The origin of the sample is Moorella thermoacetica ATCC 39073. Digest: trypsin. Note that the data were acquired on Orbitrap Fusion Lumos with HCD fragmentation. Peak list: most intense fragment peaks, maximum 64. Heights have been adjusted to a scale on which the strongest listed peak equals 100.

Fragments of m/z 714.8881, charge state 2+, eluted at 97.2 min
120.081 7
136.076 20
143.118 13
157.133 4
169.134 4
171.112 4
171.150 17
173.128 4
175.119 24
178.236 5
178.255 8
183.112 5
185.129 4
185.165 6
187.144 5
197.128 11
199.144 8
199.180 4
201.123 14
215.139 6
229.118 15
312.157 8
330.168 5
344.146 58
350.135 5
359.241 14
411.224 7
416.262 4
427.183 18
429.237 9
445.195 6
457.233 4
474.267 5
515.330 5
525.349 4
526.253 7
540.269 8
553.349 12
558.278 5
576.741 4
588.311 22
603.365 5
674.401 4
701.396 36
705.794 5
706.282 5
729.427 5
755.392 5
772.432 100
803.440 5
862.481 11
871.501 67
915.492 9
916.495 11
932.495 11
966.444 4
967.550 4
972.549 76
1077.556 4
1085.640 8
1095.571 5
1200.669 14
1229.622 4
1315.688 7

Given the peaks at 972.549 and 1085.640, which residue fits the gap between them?
The gap is 113.091, which matches leucine or isoleucine (L/I), residue mass 113.084.

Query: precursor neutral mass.
1427.762 Da = 2 × (m/z − 1.00728).

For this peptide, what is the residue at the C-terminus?
That is arginine (R).

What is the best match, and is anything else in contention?
LDDLTVAINDLAR [99%]

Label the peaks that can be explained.
143.12 -> int(VA-CO), 157.13 -> int(AI-CO), 171.11 -> int(VA), 175.12 -> y1, 185.13 -> int(AI), 187.14 -> int(LT-CO), 197.13 -> int(LT-H2O), 201.12 -> a2, 215.14 -> int(LT), 229.12 -> b2, 312.16 -> int(DLT-H2O), 330.17 -> int(DLT), 344.15 -> b3, 359.24 -> y3, 429.24 -> a4, 445.20 -> int(DDLT), 457.23 -> b4, 474.27 -> y4, 540.27 -> b5-H2O, 558.28 -> b5, 588.31 -> y5, 701.40 -> y6, 772.43 -> y7, 871.50 -> y8, 972.55 -> y9, 1085.64 -> y10, 1200.67 -> y11, 1315.69 -> y12

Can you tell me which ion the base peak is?
m/z 772.432: y7, the last 7 residues (AINDLAR), charge 1+.

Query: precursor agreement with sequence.
The m/z calculates to 714.8883, so the error is -0.3 ppm.

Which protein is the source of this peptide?
YvrJ protein family protein (Maut_02104, A0A1D7XCB1, Neomoorella thermoacetica), residues 29 to 41.